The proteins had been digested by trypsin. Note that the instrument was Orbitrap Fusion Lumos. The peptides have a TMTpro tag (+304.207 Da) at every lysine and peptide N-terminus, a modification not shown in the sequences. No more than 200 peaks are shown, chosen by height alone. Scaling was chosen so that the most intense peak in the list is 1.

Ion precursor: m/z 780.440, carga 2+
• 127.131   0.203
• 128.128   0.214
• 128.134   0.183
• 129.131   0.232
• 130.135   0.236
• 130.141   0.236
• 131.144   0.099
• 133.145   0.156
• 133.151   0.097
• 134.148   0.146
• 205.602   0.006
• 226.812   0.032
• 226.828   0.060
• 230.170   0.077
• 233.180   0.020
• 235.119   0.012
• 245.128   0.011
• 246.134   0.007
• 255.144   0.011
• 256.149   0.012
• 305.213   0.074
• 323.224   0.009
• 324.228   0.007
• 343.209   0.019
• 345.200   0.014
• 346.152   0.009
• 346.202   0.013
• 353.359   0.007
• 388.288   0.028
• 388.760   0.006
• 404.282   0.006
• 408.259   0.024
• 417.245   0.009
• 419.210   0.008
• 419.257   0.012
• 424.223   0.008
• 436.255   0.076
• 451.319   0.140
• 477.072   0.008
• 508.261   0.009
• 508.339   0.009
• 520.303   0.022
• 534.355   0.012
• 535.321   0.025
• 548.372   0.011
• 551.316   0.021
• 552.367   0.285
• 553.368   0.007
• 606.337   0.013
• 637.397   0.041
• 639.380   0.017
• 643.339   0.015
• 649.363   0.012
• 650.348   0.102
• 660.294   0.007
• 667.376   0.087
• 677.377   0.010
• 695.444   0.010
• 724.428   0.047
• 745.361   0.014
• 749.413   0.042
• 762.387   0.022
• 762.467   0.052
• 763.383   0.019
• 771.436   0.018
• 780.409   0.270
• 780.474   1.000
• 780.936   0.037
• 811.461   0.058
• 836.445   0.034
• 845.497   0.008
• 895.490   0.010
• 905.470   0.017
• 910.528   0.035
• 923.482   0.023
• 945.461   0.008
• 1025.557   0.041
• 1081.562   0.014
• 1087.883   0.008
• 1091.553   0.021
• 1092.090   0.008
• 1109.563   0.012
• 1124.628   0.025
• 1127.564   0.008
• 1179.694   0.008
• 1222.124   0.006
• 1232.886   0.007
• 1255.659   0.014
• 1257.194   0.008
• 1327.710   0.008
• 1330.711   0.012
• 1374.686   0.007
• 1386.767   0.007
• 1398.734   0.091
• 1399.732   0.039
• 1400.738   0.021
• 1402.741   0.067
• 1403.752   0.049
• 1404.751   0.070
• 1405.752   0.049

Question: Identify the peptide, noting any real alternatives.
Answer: MVDVSSWK
Chance of being right: 0.99

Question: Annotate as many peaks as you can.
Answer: 127.131 (tag reporter) | 128.128 (tag reporter) | 128.134 (tag reporter) | 129.131 (tag reporter) | 130.135 (tag reporter) | 130.141 (tag reporter) | 131.144 (tag reporter) | 133.145 (tag reporter) | 133.151 (tag reporter) | 134.148 (tag reporter) | 305.213 (whole tag) | 408.259 (a1) | 436.255 (b1) | 451.319 (y1) | 535.321 (b2) | 637.397 (y2) | 650.348 (b3) | 724.428 (y3) | 749.413 (b4) | 771.436 (precursor-H2O^2) | 811.461 (y4) | 836.445 (b5) | 895.490 (a6) | 905.470 (b6-H2O) | 910.528 (y5) | 923.482 (b6) | 1025.557 (y6) | 1081.562 (a7) | 1091.553 (b7-H2O) | 1109.563 (b7) | 1124.628 (y7)

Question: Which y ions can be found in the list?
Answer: y1, y2, y3, y4, y5, y6 and y7.